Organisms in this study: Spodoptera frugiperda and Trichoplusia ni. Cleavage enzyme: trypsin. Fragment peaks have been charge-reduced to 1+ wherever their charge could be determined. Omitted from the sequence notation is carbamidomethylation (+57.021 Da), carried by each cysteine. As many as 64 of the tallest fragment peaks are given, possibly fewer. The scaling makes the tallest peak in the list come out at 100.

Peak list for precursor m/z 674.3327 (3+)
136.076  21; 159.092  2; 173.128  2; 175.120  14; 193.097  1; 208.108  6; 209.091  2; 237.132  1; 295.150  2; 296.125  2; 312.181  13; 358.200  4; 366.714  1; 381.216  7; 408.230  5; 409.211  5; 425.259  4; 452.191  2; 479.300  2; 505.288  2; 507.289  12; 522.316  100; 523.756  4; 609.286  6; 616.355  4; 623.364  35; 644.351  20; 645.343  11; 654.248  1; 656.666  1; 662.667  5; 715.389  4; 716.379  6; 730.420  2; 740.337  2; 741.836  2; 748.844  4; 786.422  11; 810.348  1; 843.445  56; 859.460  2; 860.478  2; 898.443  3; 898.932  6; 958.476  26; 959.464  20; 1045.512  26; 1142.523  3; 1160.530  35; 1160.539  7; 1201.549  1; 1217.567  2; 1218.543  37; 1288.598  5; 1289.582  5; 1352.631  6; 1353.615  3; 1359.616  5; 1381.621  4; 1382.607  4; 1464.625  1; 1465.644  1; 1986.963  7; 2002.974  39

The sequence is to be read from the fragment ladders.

Precursor neutral mass is 2019.976 Da (m/z 674.3327, charge state 3+).

In the y series, reading runs from the C-terminus and begins at water plus a proton (19.018):
y1 175.120: +156.102 = R
y2 312.181: +137.061 = H
y3 425.259: +113.078 = L/I
y4 522.316: +97.057 = P
y5 623.364: +101.048 = T
y6 786.422: +163.058 = Y
y7 843.445: +57.023 = G
y8 958.476: +115.031 = D
y9 1045.512: +87.036 = S
y10 1160.530: +115.018 = D
y11 1288.598: +128.068 = Q
y12 1359.616: +71.018 = A
The gap from the last y ion to the whole peptide (MH+) is 661.37, which corresponds to a stretch of undetermined residues

From these steps alone: [661.37]AQDSDGYTPLHR. I and L are not distinguished.

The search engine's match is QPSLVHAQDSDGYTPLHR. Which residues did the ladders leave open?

- QPSLVH: calculated 661.355, observed 661.37
Calculated mass 2019.976 Da; observed 2019.976 Da.

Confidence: 0.99
Identified fragments:
  136.076 Y immonium
  175.120 y_1
  208.108 b_2-H2O
  209.091 b_2-NH3
  295.150 y_2-NH3
  296.125 b_3-NH3
  312.181 y_2
  358.200 b_7-H2O++
  408.230 b_4-H2O
  409.211 b_4-NH3
  425.259 y_3
  452.191 internal HAQD
  505.288 y_4-NH3
  507.289 b_5-H2O
  522.316 y_4
  523.756 b_10-NH3++
  609.286 b_12-H2O++
  623.364 y_5
  644.351 b_6-H2O
  645.343 b_6-NH3
  715.389 b_7-H2O
  716.379 b_7-NH3
  740.337 y_13-NH3++
  741.836 b_14-NH3++
  748.844 y_13++
  786.422 y_6
  843.445 y_7
  898.443 y_16++
  958.476 y_8
  959.464 b_9-NH3
  1045.512 y_9
  1142.523 y_10-H2O
  1160.530 y_10
  1217.567 b_12-H2O
  1218.543 b_12-NH3
  1288.598 y_11
  1359.616 y_12
  1381.621 b_13-NH3